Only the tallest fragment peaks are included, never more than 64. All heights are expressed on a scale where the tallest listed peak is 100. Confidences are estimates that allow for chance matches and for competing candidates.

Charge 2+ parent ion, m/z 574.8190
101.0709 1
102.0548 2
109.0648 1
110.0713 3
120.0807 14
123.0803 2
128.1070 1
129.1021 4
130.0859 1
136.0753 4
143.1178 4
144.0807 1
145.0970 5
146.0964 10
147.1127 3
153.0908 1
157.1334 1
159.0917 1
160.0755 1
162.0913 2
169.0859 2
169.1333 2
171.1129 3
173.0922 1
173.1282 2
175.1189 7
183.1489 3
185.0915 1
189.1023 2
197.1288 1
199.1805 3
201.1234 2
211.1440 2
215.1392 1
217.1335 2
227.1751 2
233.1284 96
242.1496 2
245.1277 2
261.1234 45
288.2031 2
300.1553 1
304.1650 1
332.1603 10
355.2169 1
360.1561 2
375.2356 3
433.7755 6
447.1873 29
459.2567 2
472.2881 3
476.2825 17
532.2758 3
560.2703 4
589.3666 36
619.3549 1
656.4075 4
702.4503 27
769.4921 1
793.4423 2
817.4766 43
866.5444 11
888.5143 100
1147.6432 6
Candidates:
1. [Delta:H(2)C(2)]-SFADIITSIR, 85%
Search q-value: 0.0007
Ion assignments: 888.5143: y8, 233.1284: a2, 261.1234: b2, 817.4766: y7, 589.3666: y5, 447.1873: b4, 702.4503: y6, 476.2825: y4, 120.0807: imm(F), 332.1603: b3, 175.1189: y1, 560.2703: b5, 375.2356: y3, 199.1805: internal II-28, 532.2758: a5, 459.2567: y4-17, 173.1282: internal SI-28, 288.2031: y2, 227.1751: internal II, 201.1234: internal SI, 215.1392: internal IT, 300.1553: internal ADI, 197.1288: internal IT-18, 304.1650: a3

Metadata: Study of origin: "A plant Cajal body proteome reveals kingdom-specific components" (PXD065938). Sample organism: Nicotiana benthamiana. The proteins underwent trypsin digestion. Processing: isotope clusters collapsed and converted to charge 1; other peaks left as measured.